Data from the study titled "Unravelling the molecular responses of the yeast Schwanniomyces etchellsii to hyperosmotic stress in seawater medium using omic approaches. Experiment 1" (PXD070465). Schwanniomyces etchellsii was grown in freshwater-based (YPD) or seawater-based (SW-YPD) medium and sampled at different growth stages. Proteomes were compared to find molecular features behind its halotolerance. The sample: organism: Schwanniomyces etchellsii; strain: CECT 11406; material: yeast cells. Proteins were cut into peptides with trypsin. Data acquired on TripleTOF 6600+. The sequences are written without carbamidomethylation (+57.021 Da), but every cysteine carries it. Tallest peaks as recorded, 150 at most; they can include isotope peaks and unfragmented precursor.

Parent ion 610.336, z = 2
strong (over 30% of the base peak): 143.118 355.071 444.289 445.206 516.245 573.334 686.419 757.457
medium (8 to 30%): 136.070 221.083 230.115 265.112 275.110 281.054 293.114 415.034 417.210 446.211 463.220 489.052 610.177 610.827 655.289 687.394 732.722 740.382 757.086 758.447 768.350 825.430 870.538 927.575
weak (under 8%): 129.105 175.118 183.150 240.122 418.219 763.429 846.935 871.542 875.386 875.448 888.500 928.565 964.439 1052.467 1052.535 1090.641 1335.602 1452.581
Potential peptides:
- EYGLALEGLVR: very strong
Molecular formula: C55H90N14O17
Share of listed intensity explained: 43%
Bonds covered: 8 of 10
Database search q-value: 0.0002
Observed mass: 1218.657 Da
Order not fixed by the main ion series: G8-V10
Explained peaks: 175.118: y1, 444.289: y4, 573.334: y5, 686.419: y6, 757.457: y7, 870.538: y8, 927.575: y9, 1090.641: y10, 293.114: b2, 463.220: b4, 445.206: b4-H2O, 516.245: b5-H2O, 446.211: b4-H2O 13C, 871.542: y8 13C